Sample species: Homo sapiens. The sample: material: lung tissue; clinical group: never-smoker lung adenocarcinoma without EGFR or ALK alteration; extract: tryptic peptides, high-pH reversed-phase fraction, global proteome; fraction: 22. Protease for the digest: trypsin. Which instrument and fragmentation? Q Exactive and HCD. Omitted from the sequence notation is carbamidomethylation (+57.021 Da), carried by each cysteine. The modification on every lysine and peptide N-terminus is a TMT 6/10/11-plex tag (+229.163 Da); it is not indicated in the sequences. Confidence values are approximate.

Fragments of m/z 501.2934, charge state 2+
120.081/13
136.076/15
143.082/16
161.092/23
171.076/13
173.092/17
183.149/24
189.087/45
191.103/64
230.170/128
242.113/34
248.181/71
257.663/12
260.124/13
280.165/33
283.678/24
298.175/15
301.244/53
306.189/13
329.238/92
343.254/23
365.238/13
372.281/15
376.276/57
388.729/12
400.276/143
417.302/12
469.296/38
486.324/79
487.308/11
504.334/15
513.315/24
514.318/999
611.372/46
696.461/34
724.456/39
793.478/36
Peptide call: VANPLSTA (99%)
Mods: only the fixed ones
Molecular formula: C41[13C]4H77N10[15N]O14
Calculated mass: 1000.5756 Da
Cleavages seen: 6 of 7
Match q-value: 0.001
Species: Homo sapiens
Neutral mass: 1000.572 Da
Order not fixed by the main ion series: T7-A8
Fragment ions:
* 161.092 = internal ST-CO
* 171.076 = internal ST-H2O
* 173.092 = y2-H2O+
* 189.087 = internal ST
* 191.103 = y2+
* 230.170 = cleaved tag
* 260.124 = y3-H2O+
* 280.165 = internal PLS-H2O
* 298.175 = internal PLS
* 301.244 = a1+
* 329.238 = b1+
* 372.281 = a2+
* 400.276 = b2+
* 486.324 = a3+
* 514.318 = b3+
* 611.372 = b4+
* 696.461 = a5+
* 724.456 = b5+
* 793.478 = b6-H2O+